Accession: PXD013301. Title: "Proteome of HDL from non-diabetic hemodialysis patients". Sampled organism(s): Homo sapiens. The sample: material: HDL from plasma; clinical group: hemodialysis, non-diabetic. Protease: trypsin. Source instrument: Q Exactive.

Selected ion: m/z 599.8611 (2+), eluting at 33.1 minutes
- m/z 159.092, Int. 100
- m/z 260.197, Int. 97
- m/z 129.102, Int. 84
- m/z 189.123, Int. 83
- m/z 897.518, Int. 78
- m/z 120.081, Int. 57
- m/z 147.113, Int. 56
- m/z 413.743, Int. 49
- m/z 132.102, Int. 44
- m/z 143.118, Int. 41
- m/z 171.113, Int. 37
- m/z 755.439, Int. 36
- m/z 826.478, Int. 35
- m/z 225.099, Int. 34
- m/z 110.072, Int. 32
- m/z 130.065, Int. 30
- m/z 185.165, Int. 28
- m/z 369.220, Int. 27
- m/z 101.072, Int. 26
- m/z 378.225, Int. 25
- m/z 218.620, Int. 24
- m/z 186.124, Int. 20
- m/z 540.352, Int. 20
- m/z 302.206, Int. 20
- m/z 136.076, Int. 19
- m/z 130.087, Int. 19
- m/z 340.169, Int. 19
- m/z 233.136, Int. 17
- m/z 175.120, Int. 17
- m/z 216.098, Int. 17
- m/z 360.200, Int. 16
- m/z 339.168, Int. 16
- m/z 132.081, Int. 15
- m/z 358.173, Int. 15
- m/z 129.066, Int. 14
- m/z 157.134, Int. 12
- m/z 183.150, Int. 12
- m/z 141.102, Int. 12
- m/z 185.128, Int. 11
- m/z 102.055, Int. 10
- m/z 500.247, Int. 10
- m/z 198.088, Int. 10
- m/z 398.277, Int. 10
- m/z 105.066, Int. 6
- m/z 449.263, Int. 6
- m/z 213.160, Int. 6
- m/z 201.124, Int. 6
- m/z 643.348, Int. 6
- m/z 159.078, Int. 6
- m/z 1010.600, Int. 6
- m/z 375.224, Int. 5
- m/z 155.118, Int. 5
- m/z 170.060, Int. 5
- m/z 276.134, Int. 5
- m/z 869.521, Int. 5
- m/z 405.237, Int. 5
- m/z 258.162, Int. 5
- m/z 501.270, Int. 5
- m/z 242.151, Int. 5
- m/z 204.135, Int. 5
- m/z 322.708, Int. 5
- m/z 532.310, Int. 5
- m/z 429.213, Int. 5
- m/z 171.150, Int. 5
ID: K[Carbamidomethyl]LVAASQAALGL
Certainty: 0.40
Other contenders: [Carbamidomethyl]-KLVAASQAALGL 0.35; anything else 0.25
Neutral mass: 1197.708 Da
Labelled peaks (first sequence): 101.072 imm. Q, 132.102 y1, 171.113 y2-H2O, 189.123 y2, 242.151 int VAA, 302.206 y3, 358.173 int AASQ, 369.220 b7-H2O^2+, 378.225 b7^2+, 398.277 b3, 413.743 b8^2+, 449.263 b9^2+, 540.352 b5, 755.439 b7, 826.478 b8, 869.521 a9, 897.518 b9, 1010.600 b10